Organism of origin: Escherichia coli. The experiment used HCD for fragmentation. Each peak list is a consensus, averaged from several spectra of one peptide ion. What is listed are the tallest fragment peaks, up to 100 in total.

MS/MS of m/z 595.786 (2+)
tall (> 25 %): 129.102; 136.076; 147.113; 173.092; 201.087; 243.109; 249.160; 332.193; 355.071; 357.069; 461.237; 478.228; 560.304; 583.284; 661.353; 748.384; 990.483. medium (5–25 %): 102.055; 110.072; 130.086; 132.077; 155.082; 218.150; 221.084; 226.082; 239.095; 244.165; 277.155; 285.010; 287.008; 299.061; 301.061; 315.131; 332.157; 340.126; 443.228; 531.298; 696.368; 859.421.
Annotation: y_1 147.113; y_2 218.150; y_3 332.193; y_4 461.237; y_5 560.304; y_6 661.353; y_7 748.384; y_9 990.483; b_2 201.087; b_3 315.131; y_1-H2O 129.102; y_1-NH3 130.086; y_4-H2O 443.228; y_8-NH3 859.421; a_2 173.092; Imm-E 102.055
First choice: AENQSTVENAK (99%)
Intensity explained: 44%; Bond coverage: 9 of 10; From protein: Uncharacterized HTH-type transcriptional regulator YihL (yihL, P0ACM9); Position in protein: 2-12